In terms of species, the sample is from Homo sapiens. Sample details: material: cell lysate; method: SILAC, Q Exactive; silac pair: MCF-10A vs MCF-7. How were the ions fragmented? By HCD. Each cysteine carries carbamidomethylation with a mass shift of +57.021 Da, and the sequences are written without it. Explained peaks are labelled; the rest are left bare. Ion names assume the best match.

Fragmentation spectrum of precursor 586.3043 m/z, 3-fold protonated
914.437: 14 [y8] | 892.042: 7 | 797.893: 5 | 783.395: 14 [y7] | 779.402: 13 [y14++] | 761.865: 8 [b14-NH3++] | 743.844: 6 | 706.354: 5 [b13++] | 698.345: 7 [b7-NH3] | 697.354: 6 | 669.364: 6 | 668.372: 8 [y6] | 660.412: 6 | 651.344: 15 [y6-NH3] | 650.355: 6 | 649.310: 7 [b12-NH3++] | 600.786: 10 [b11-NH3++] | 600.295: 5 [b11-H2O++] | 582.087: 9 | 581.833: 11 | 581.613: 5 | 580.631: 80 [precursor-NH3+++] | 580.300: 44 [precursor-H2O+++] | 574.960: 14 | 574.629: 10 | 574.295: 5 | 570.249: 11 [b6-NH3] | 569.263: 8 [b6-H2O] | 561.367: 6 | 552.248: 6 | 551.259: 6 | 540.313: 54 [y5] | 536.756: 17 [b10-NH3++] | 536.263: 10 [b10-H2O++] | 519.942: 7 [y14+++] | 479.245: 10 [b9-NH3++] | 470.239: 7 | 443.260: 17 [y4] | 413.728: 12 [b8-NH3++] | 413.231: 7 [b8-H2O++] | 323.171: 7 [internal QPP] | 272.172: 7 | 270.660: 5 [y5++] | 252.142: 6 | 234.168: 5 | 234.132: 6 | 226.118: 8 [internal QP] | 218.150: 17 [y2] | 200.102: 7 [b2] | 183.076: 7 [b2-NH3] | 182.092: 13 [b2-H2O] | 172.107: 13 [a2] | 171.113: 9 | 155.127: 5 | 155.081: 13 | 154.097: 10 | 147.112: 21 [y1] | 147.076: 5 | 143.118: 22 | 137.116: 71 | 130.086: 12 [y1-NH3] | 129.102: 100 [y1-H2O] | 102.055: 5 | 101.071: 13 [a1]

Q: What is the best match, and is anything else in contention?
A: QAGSKDKKMDQPPQAK, very strong, 99%